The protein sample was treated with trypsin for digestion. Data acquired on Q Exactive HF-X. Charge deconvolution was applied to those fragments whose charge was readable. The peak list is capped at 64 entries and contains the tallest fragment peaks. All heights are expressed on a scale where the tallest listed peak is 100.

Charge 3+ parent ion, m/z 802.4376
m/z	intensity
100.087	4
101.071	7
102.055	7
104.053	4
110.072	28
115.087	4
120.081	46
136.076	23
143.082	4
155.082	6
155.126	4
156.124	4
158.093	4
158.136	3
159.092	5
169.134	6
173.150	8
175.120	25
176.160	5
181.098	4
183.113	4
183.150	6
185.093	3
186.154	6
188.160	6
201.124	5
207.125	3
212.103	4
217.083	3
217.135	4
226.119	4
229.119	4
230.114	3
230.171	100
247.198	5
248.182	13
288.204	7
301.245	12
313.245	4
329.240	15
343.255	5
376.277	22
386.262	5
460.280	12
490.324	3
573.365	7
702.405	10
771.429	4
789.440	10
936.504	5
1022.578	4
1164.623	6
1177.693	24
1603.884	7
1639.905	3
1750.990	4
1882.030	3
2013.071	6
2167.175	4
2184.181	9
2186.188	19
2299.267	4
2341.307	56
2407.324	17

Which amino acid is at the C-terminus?
Arginine, written R.

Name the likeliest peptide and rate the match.
(tmt)-VMLESFIDTQK(tmt)FSVM(ox)R, near certain, 99%

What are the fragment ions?
230.171 is whole tag, 120.081 is F immonium, 175.120 is y1, 1177.693 is y8-CH4SO, 329.240 is b1, 301.245 is a1, 460.280 is b2, 702.405 is b4, 789.440 is b5, 102.055 is E immonium, 573.365 is b3, 101.071 is Q immonium, 1164.623 is b8, 2013.071 is y15-CH4SO, 936.504 is b6, 104.053 is M immonium, 158.093 is y1-NH3, 771.429 is b5-H2O, 1750.990 is b11, 1639.905 is y12-CH4SO, 1882.030 is y14-CH4SO